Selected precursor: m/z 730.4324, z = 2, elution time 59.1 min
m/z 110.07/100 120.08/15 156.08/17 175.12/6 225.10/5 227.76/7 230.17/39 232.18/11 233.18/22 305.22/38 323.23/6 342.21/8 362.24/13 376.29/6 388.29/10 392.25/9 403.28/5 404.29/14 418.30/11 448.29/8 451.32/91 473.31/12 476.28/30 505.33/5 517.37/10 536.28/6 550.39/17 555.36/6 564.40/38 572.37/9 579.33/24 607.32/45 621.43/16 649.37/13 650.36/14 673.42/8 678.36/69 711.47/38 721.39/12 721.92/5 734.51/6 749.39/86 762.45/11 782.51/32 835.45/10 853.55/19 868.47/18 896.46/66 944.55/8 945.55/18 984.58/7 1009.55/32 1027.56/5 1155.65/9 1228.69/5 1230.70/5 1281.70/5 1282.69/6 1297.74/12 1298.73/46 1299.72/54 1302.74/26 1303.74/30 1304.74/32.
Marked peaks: Imm-F at 120.08 | cleaved tag at 305.22 | b1 at 362.24 | a2 at 448.29 | y1 at 451.32 | b2 at 476.28 | y2 at 564.40 | a3 at 579.33 | b3 at 607.32 | a4 at 650.36 | b4 at 678.36 | y3 at 711.47 | a5 at 721.39 | p-NH3^2 at 721.92 | b5 at 749.39 | y4 at 782.51 | y5 at 853.55 | a6 at 868.47 | b6 at 896.46 | y6 at 984.58 | b7 at 1009.55
What it could be:
- (+304.21)-GNMAAFLK(+304.21) (0.99)
PTMs: a TMTpro tag on the N-terminus and a TMTpro tag on K8
Elemental formula: C54[13C]14H112N12[15N]4O16S
Precursor error: -0.8 ppm
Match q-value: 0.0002
Protein: Integrator complex subunit 8 (INTS8, Q75QN2)
Location: 437-444
Species: Homo sapiens

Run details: This sample is of Homo sapiens origin. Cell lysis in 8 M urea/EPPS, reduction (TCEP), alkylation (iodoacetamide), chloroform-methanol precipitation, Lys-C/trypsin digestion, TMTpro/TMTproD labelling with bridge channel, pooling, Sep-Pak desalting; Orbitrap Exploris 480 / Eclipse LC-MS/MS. Proteins were digested with trypsin. Fragmentation: HCD.